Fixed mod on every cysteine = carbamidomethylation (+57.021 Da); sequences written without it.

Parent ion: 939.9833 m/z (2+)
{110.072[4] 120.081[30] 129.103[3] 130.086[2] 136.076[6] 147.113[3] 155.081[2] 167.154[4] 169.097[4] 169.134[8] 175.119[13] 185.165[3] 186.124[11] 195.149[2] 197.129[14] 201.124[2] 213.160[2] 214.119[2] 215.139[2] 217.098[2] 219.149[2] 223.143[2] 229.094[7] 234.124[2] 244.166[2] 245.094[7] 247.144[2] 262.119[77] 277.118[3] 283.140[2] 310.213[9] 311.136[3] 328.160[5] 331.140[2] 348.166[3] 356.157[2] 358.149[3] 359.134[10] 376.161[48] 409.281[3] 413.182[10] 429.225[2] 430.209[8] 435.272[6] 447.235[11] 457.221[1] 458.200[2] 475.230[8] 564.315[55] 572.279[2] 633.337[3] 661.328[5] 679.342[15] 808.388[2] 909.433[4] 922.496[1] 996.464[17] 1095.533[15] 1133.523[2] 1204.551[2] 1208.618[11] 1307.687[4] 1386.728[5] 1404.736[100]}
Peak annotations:
Imm-F 120.081
internal VP-28 169.134
y1 175.119
internal VI-28 185.165
internal NV-28 186.124
internal VP 197.129
internal VI 213.160
internal NV 214.119
internal NN 229.094
a2 234.124
b2-17 245.094
b2 262.119
internal EF 277.118
internal PVI 310.213
internal NNV 328.160
a3 348.166
b3-18 358.149
b3-17 359.134
b3 376.161
internal VPVI 409.281
y3 435.272
a4 447.235
b4-18 457.221
b4-17 458.200
b4 475.230
y4 564.315
b5 572.279
y5-18 661.328
y5 679.342
y6 808.388
y7 909.433
y8 996.464
y9 1095.533
y10 1208.618
y11 1307.687
y12-18 1386.728
y12 1404.736
Potential peptides:
  FNNVPVIVSTEN[+0.9840]EFIR | 0.99
PTMs: deamidation on N12
Molecular formula: C85H131N21O27
Bond coverage: 13 of 15
From protein: Uncharacterized protein LOC118270667 (LOC118270667, A0A9R0EWV4)
Position in protein: 505-520
Protein's organism: Spodoptera frugiperda
Order not shown by the fragments: F1-N2, F14-I15

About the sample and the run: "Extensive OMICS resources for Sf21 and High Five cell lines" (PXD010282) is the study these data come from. The study's record names Spodoptera frugiperda and Trichoplusia ni. Conditions of this sample: strain: Sf21; material: cells; extract: tryptic peptides, high pH reversed-phase prefractionated; method: MaxQuant Andromeda peak list, HCD FTMS. Proteins were subjected to digestion with trypsin. The peak lists were processed by MaxQuant, which moves fragments of known charge to their 1+ m/z.